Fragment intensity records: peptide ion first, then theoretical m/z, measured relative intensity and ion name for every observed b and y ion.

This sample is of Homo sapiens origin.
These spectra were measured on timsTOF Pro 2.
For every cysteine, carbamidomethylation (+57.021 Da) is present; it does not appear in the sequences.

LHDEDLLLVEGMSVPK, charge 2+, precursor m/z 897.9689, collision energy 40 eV
	959.523/78.4 "y9"
	949.499/11.4 "b8"
	846.439/60.2 "y8"
	836.415/47.7 "b7"
	747.371/73.9 "y7"
	723.331/64.8 "b6"
	618.328/52.3 "y6"
	610.247/56.8 "b5"
	495.220/100.0 "b4"
	366.177/65.9 "b3"

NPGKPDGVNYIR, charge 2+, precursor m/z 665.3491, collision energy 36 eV
	1155.579/11.4 "b11"
	1118.595/23.8 "y10"
	1061.574/36.2 "y9"
	933.479/100.0 "y8"
	836.426/5.4 "y7"
	721.399/45.4 "y6"
	666.321/47.0 "b7"
	664.378/29.7 "y5"
	609.299/31.9 "b6"
	565.309/24.9 "y4"
	494.272/38.4 "b5"
	397.219/30.3 "b4"
	269.124/36.8 "b3"

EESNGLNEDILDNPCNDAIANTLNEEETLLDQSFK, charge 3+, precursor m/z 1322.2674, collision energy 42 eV
	1443.623/58.0 "b13"
	1261.589/100.0 "y22²⁺"
	1214.554/33.6 "b11"
	1101.469/8.4 "b10"
	1080.557/9.3 "y9"
	988.385/46.7 "b9"
	982.994/72.0 "y17²⁺"
	926.452/64.5 "y16²⁺"
	873.358/70.1 "b8"
	737.383/23.4 "y6"
	630.273/29.0 "b6"
	624.299/28.0 "y5"
	509.272/51.4 "y4"
	381.213/57.0 "y3"

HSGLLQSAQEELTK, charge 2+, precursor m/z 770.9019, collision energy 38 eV
	1051.517/46.8 "b10"
	905.457/42.5 "y8"
	818.425/13.0 "y7"
	723.378/100.0 "b7"
	636.346/46.8 "b6"
	395.204/46.8 "b4"
	282.120/36.7 "b3"

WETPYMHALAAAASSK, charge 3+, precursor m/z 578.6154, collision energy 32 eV
	1220.609/50.0 "y12"
	1057.546/69.2 "y11"
	926.505/21.9 "y10"
	789.446/55.5 "y9"
	718.409/50.0 "y8"
	709.858/43.1 "y14²⁺"
	677.293/18.5 "b5"
	659.335/47.3 "y13²⁺"
	610.808/50.7 "y12²⁺"
	605.325/100.0 "y7"
	534.288/47.3 "y6"
	514.230/43.1 "b4"
	463.251/54.8 "y5"
	417.177/34.9 "b3"
	392.214/48.6 "y4"
	321.177/69.9 "y3"
	316.129/61.6 "b2"

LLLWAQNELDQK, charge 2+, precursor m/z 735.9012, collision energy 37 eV
	1357.711/17.9 "y11"
	1244.627/51.5 "y10"
	1196.631/23.1 "b10"
	1131.543/67.0 "y9"
	968.520/38.7 "b8"
	945.464/100.0 "y8"
	874.427/48.0 "y7"
	746.368/42.2 "y6"
	725.434/24.9 "b6"
	632.325/67.0 "y5"
	597.376/52.6 "b5"
	526.339/36.4 "b4"
	503.282/31.2 "y4"
	390.198/38.7 "y3"
	340.259/55.5 "b3"
	227.175/75.1 "b2"